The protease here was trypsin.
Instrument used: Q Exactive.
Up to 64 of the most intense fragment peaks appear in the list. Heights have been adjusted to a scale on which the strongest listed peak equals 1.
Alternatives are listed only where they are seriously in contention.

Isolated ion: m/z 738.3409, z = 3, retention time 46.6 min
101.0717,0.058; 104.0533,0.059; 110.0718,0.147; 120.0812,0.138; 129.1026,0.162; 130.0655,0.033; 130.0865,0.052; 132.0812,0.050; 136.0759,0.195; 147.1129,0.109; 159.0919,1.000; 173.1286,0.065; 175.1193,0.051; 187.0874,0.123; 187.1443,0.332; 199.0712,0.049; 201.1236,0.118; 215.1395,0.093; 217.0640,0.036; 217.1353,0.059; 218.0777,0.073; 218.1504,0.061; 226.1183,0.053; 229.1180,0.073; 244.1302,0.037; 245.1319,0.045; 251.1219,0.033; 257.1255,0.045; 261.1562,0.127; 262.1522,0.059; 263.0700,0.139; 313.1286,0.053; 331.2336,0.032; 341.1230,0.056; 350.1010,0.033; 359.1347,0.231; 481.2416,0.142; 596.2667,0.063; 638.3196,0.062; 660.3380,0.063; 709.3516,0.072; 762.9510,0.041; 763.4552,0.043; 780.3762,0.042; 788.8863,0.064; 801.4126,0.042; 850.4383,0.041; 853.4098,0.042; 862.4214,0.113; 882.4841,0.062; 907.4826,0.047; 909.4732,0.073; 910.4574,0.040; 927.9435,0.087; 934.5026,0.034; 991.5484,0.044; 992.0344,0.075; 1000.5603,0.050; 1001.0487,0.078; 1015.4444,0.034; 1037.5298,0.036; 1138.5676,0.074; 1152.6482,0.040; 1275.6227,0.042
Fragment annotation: 147.1129 -> y1 +K, 261.1562 -> y2 +N, 481.2416 -> y4 +GY, 596.2667 -> y5 +N(deam), 709.3516 -> y6 +L, 909.4732 -> y8 +SI, 1037.5298 -> y9 +Q, 1138.5676 -> y10 +T, 1275.6227 -> y11 +H, 638.3196 -> y11(2+), 788.8863 -> y14(2+) +TAE, 862.4214 -> y15(2+) +F, 927.9435 -> y16(2+) +M, 359.1347 -> b3 +DGW, 129.1026 -> y1-18, 130.0865 -> y1-17, 244.1302 -> y2-17, 780.3762 -> y14-17(2+), 853.4098 -> y15-18(2+), 341.1230 -> b3-18, 173.1286 -> internal SI-28, 201.1236 -> internal SI, 229.1180 -> internal LN(deam), 101.0717 -> immonium Q, 104.0533 -> immonium M, 110.0718 -> immonium H, 120.0812 -> immonium F, 136.0759 -> immonium Y, 159.0919 -> immonium W
Best candidate: DGWMFTAEHTQSILN(deam)GYNK
Assignment confidence: secure
Molecular formula: C98H141N25O32S; Theoretical neutral mass: 2211.9895 Da; Cleavages seen: 12 of 18; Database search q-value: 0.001; Neutral mass: 2212.001 Da